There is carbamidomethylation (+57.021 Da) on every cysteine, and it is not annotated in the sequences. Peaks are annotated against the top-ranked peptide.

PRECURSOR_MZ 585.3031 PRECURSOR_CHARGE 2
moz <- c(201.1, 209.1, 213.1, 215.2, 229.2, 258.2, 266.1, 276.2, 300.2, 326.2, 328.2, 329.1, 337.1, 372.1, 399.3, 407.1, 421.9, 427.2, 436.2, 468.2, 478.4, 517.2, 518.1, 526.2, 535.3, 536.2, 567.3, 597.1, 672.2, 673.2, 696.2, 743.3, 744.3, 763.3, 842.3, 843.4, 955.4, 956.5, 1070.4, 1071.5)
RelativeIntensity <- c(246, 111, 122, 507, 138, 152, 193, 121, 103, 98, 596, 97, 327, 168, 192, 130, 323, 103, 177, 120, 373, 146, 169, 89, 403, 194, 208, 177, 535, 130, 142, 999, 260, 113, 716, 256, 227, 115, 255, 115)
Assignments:
| m/z | ion |
|---|---|
| 215.2 | b(2) |
| 276.2 | y(2) |
| 300.2 | a(3) |
| 328.2 | b(3) |
| 337.1 | y(5)(2+) |
| 372.1 | y(6)(2+) |
| 399.3 | a(4) |
| 407.1 | y(3) |
| 421.9 | y(7)(2+) |
| 427.2 | b(4) |
| 478.4 | y(8)(2+) |
| 517.2 | y(4)-18 |
| 518.1 | y(4)-17 |
| 535.3 | y(4) |
| 536.2 | y(4) 13C |
| 672.2 | y(5) |
| 673.2 | y(5) 13C |
| 743.3 | y(6) |
| 744.3 | y(6) 13C |
| 763.3 | b(7) |
| 842.3 | y(7) |
| 843.4 | y(7) 13C |
| 955.4 | y(8) |
| 956.5 | y(8) 13C |
| 1070.4 | y(9) |
| 1071.5 | y(9) 13C |
Rank 1: VDIVAHQMEK - near certain, 99%
Mods: none | Molecular formula: C50H84N14O16S | Calculated mass: 1168.5910 Da | Intensity explained: 79% | Bond coverage: 8 of 9 | Protein match: L-cystine-binding protein TcyK (tcyK, O34852) | Protein positions: 97-106 | Measured neutral mass: 1168.592 Da | Stretches of unproven order: E9-K10

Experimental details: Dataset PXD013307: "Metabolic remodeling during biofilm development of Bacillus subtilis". Material from Bacillus subtilis subsp. subtilis NCIB 3610 = ATCC 6051 = DSM 10 was analysed. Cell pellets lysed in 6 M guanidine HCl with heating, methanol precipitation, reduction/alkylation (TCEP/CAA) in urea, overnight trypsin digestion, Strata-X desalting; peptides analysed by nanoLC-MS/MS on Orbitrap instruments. Recorded for this sample: strain: NCIB 3610; material: pellicle biofilm cells; time: 32 h. The digestion used trypsin. Ion dissociation was performed by HCD. Fragments were measured at unit resolution, so match them within 0.5 m/z.